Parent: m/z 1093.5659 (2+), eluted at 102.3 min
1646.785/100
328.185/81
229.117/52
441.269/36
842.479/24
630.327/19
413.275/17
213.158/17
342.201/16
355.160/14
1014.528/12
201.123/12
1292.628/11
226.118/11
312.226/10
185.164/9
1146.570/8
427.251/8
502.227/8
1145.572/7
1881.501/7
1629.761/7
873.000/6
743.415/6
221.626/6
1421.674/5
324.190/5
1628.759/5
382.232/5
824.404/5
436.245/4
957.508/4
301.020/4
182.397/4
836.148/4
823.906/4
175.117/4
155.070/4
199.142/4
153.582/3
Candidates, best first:
1. VEVLVPQEFMGDVIGNLNGR (confidence 0.99)
Modified residues: none | Elemental formula: C96H156N26O30S | Error: -1.3 ppm | Backbone bonds with an ion: 13 of 19 | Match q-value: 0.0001 | Taxon: Nitrospira moscoviensis | Order not shown by the fragments: V1-E2, P6-Q7, G15-G19
Fragment matches: y1 (175.117), y6 (630.327), y7 (743.415), y8 (842.479), y9 (957.508), y10 (1014.528), y11 (1145.572), y12 (1292.628), y13 (1421.674), y15 (1646.785), y15(2+) (823.906), b2 (229.117), b3 (328.185), b4 (441.269), y15-H2O (1628.759), y15-NH3 (1629.761), a2 (201.123), a4 (413.275), int VL-CO (185.164), int VL (213.158), int PQ (226.118), int VLV (312.226), int EVL-H2O (324.190), int EVL (342.201), int PQE (355.160), int PQEF (502.227), y15(2+) isotope (824.404), y11 isotope (1146.570)

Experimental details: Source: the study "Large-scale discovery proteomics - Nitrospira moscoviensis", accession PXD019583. The sample under study is from Nitrospira moscoviensis. Conditions of this sample: run type: fraction series; strain: M-1; genome: NZ_CP011801.1; material: cells; medium: NOB mineral salts medium with nitrite; setting: membrane bioreactor, steady state; extract: soluble protein fraction, high pH reversed-phase fractionated; fraction: high pH fraction 7. The sample was digested using trypsin. The instrument in this experiment was Q Exactive.